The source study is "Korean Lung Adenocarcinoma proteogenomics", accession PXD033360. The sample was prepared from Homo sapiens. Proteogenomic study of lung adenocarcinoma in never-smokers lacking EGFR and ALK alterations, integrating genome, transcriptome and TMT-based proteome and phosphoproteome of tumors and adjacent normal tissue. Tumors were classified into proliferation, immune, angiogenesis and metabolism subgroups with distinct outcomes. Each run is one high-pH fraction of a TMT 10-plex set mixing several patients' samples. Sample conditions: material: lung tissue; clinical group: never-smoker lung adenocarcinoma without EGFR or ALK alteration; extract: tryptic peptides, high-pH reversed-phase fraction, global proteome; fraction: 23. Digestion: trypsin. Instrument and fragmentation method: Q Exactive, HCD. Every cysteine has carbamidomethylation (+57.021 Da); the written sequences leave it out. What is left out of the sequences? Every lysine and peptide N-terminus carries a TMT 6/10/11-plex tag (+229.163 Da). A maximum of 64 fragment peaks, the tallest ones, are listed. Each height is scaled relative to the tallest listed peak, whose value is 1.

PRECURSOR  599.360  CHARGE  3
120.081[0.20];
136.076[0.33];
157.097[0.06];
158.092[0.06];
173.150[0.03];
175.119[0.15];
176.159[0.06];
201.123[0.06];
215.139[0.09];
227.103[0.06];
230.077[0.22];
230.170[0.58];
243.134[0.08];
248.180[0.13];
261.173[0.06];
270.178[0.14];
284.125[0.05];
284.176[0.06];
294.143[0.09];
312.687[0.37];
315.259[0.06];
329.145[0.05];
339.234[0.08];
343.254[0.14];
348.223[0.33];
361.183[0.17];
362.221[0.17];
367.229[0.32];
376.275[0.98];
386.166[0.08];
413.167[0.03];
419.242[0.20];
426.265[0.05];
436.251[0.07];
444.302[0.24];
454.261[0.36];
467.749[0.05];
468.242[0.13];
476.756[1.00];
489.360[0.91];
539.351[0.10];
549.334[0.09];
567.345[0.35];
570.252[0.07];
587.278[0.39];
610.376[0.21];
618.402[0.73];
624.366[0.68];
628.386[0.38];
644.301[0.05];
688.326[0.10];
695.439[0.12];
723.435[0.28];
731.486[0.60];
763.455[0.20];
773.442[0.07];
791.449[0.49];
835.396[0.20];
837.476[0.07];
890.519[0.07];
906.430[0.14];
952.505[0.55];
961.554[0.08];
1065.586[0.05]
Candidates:
- HSLGVNDILEIK | 0.99
Modified residues: only the fixed ones | Chemical formula: C75[13C]8H140N18[15N]2O23 | Calculated mass: 1795.0609 Da | Intensity explained: 68% | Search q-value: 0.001 | Neutral mass: 1795.058 Da | Specificity: one end was not made by the enzyme
Fragment assignments:
ion	m/z
y1	376.275
y2	489.360
y3	618.402
y4	731.486
b1	367.229
b2	454.261
b3	567.345
b3²⁺	284.176
b4	624.366
b4²⁺	312.687
b5	723.435
b5²⁺	362.221
b6	837.476
b6²⁺	419.242
b7	952.505
b7²⁺	476.756
b8	1065.586
b2-H2O	436.251
b3-H2O	549.334
b7-H2O²⁺	467.749
b7-NH3²⁺	468.242
a1	339.234
a2	426.265
a3	539.351
a5	695.439
internal GV	157.097
internal SL	201.123
internal LE-CO	215.139
internal ND	230.077
internal LE	243.134
internal LGV	270.178
internal VND	329.145
internal GVND	386.166
cleaved tag	230.170